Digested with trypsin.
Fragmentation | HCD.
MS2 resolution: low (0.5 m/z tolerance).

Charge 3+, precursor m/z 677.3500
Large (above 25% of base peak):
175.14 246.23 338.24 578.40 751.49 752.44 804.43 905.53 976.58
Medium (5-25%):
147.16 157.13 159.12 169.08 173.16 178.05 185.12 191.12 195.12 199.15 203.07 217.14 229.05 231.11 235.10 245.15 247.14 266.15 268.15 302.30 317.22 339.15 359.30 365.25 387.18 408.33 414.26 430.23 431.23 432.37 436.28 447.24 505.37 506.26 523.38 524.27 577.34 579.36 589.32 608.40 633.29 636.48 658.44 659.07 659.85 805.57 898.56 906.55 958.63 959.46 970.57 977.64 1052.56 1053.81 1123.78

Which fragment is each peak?
y1 +R: 175.14
y2 +A: 246.23
y3 +A: 317.22
y3++: 159.12
y4 +N: 431.23
y5 +F: 578.40
y6++ +P: 338.24
y7 +E: 804.43
y8 +T: 905.53
y9 +A: 976.58
b2 +GV: 157.13
y4-NH3: 414.26
y6-NH3: 658.44
y4 isotope: 432.37
y5 isotope: 579.36
y7 isotope: 805.57
y8 isotope: 906.55
y9 isotope: 977.64

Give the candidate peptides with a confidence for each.
GVPPAVASLDFATEPFNAAR
Confidence: confident, 99%

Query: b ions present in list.
b2.

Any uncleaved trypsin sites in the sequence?
No, none.